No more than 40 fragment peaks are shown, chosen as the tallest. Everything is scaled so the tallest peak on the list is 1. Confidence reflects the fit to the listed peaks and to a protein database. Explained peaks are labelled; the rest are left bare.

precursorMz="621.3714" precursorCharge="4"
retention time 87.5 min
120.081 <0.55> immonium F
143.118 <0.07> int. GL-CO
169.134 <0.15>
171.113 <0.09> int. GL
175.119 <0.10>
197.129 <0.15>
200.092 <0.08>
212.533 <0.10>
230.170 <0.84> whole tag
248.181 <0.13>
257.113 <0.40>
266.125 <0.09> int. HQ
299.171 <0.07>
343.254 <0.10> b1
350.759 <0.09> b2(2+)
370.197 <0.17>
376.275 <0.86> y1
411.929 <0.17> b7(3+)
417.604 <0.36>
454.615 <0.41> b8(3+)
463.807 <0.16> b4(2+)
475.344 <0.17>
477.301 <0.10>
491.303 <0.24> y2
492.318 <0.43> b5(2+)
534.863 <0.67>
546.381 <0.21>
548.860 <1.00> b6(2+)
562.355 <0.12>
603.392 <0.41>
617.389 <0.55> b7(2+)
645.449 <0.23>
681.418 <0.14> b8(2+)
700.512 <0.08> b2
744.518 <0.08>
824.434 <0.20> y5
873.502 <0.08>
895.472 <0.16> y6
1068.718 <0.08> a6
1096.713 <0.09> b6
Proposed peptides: {"(tmt)-LK(tmt)PEGLHQLLAGFEDK(tmt)": "99%"}
Precursor error: +0.0 ppm
Explained intensity: 63%
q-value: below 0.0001
Source protein: Inosine triphosphate pyrophosphatase (Itpa, Q9D892)

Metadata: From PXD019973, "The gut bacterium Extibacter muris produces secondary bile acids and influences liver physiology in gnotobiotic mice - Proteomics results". The sample originates from Mus musculus. Conditions of this sample: material: liver. Digested with trypsin. Tandem mass spectra were obtained on Q Exactive HF.